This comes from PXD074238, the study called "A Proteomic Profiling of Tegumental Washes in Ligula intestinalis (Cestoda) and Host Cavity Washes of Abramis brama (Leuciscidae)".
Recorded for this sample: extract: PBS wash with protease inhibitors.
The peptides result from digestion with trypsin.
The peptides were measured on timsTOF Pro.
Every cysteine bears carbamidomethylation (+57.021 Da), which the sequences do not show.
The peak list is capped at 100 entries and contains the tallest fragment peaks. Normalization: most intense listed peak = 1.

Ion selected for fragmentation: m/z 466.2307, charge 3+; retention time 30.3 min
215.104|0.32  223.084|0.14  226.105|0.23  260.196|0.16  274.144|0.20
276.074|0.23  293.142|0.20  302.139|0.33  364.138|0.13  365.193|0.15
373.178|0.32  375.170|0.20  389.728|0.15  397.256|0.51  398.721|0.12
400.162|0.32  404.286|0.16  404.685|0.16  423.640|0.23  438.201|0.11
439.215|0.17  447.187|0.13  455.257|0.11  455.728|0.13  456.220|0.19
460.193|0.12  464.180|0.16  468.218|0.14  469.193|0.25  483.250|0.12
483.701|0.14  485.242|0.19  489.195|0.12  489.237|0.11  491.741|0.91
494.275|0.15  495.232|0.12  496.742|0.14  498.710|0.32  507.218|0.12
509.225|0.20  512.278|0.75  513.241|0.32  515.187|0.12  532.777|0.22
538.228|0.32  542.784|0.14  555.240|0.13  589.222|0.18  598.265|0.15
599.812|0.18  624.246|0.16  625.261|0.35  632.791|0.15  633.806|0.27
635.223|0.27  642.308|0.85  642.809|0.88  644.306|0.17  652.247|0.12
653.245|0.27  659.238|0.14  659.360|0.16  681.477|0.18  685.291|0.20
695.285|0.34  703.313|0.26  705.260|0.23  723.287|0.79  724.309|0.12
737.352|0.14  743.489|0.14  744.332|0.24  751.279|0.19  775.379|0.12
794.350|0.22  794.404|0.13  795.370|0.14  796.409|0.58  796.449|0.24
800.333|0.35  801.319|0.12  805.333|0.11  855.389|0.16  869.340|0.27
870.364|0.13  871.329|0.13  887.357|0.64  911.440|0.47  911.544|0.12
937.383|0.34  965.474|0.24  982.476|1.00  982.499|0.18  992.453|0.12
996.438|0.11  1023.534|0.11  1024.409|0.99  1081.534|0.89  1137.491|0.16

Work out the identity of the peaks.
  260.20 y2
  397.26 y3
  512.28 y4
  659.36 y5
  796.41 y6
  911.44 y7
  456.22 y7^2
  982.48 y8
  491.74 y8^2
  1081.53 y9
  642.31 y11^2
  1137.49 b10
  494.28 y4-H2O
  400.16 internal-DHF
  515.19 internal-DHFD
  642.81 y11^2 iso1

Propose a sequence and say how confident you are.
LSDVADHFDHIK
Estimated confidence: 99%
Not ruled out: none close